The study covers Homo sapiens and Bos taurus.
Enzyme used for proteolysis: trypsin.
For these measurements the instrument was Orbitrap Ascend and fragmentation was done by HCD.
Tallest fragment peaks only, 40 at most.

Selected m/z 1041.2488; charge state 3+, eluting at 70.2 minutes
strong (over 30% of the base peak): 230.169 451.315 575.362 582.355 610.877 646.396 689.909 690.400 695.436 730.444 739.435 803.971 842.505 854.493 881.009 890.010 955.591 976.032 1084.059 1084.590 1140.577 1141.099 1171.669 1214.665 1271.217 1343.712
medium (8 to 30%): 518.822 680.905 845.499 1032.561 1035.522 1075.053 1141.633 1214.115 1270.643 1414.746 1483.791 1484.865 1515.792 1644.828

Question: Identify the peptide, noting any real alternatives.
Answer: (+304.21)-K(+304.21)NGQLAASVETAGDSELFLMK(+304.21)
Match confidence: secure

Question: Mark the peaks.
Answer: y1 = 451.315, y2 = 582.355, b10 2+ = 803.971, y3 = 695.436, b7 2+ = 646.396, y4 = 842.505, b8 2+ = 689.909, b11 2+ = 854.493, y9 = 1343.712, b6 2+ = 610.877, b14 2+ = 976.032, b16 2+ = 1084.059, b5 2+ = 575.362, y5 = 955.591, b12 2+ = 890.010, b9-H2O 2+ = 730.444, b12-H2O 2+ = 881.009, b9 2+ = 739.435, y7 = 1171.669, y12 = 1644.828, b8-H2O 2+ = 680.905, b4 2+ = 518.822, y11 = 1515.792, b11-H2O 2+ = 845.499, y10 = 1414.746, b16-H2O 2+ = 1075.053

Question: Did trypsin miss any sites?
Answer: Missed after K1; count 1.

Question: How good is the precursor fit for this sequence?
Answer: Theoretical m/z = 1041.2510, thus error = -2.1 ppm.

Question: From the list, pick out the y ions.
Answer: y1, y2, y3, y4, y5, y7, y9, y10, y11 and y12.